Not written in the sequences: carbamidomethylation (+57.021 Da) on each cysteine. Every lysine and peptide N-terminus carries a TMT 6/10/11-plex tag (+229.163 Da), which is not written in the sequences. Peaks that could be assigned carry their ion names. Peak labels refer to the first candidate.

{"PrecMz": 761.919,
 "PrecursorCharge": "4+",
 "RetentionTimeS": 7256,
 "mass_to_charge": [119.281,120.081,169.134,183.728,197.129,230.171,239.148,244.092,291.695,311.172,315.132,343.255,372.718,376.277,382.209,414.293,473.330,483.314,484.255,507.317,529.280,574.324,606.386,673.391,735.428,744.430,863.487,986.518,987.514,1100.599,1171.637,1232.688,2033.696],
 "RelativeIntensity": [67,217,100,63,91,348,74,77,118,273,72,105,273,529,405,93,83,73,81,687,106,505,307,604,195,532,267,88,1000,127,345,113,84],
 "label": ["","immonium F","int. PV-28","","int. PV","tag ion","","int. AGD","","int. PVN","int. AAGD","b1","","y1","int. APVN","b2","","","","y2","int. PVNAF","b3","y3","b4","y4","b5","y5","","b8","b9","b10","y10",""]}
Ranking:
#1 LACVAAGDLAPVNAFIGGLAAQEVMK: 0.99
Formula: C130[13C]8H228N32[15N]2O38S2; Calculated mass: 3043.6604 Da; Intensity explained: 88%; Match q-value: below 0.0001; Source protein: E1 ubiquitin-activating enzyme (uba1, A0A8M2B975); Location: 386-411; Protein's organism: Danio rerio

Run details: Derived from Danio rerio. The sample: material: testis; time: 21 days exposure. Peptides were produced with trypsin as the protease. These spectra were measured on Q Exactive.